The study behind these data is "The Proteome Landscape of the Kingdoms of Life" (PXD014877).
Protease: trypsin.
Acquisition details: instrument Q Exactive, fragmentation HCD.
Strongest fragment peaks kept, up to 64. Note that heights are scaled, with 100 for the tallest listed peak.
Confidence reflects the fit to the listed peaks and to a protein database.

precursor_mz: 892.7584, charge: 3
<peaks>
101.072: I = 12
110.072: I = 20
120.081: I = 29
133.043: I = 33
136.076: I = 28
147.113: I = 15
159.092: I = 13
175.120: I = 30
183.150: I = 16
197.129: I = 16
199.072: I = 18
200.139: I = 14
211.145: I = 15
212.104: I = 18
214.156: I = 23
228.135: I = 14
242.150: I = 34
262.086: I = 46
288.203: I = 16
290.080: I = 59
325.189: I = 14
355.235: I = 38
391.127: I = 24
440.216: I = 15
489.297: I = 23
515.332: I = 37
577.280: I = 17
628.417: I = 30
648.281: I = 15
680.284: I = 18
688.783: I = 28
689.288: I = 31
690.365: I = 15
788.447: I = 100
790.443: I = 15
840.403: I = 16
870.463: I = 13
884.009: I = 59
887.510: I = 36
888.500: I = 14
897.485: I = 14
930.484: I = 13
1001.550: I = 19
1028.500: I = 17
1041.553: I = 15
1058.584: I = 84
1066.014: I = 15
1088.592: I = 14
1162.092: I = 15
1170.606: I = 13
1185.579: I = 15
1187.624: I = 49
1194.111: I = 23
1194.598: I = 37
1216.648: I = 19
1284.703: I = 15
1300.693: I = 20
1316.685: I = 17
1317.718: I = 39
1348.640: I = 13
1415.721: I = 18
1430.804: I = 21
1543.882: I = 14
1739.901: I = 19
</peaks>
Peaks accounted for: 788.447 = y6 | 1058.584 = y9 | 290.080 = b2 | 1187.624 = y10 | 262.086 = a2 | 515.332 = y4 | 887.510 = y7 | 133.043 = a1 | 689.288 = b11++ isotope | 175.120 = y1 | 628.417 = y5 | 688.783 = b11++ | 136.076 = immonium Y | 391.127 = b3 | 1194.111 = y20++ | 110.072 = immonium H | 1300.693 = y11 | 1739.901 = y15 | 1001.550 = y8 | 1415.721 = y12 | 680.284 = b11-NH3++ | 212.104 = int. PN | 288.203 = y2 | 440.216 = int. PNID | 1162.092 = y20-CH4SO++ | 1041.553 = y9-NH3 | 1185.579 = y20-NH3++ | 325.189 = int. PNI | 228.135 = int. NI | 200.139 = int. NI-CO | 1170.606 = y10-NH3 | 930.484 = y16-NH3++ | 870.463 = y15++
What it could be:
  C[+57.0215]ETM[+15.9949]VYHPNIDLEGNVC[+57.0215]LNILR: 99%
Error: +1.0 ppm | Matched intensity: 59%